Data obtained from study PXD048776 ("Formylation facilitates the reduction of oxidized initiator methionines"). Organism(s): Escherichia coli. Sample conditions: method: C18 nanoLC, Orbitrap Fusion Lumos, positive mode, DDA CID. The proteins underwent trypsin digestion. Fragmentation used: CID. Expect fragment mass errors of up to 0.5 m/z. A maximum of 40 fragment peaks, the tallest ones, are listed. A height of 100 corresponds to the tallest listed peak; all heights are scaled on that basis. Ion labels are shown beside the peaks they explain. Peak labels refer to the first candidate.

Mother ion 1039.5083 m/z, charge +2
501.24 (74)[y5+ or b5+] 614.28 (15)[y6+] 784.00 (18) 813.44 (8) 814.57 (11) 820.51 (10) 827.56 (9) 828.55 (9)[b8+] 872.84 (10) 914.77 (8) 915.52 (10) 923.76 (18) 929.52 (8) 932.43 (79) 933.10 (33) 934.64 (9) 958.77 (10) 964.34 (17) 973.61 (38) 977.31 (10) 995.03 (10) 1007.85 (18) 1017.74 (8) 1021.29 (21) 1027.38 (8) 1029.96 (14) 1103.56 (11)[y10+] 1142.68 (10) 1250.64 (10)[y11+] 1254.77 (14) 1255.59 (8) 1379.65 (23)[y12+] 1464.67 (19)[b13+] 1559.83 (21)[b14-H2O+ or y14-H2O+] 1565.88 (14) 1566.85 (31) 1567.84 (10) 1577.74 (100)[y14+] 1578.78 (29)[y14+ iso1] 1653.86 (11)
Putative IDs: {"GSQIDVVEM(ox)FDQVIPAADK": "90%"}
PTMs: oxidation on M9
Calculated monoisotopic mass: 2077.0038 Da
Intensity explained: 39%
Bond coverage: 5 of 18
Source protein: Dihydrolipoyl dehydrogenase (lpdA, P0A9P2)
Termini: one end was not made by the enzyme
Order not shown by the fragments: G1-D5, F10-V13, I14-K19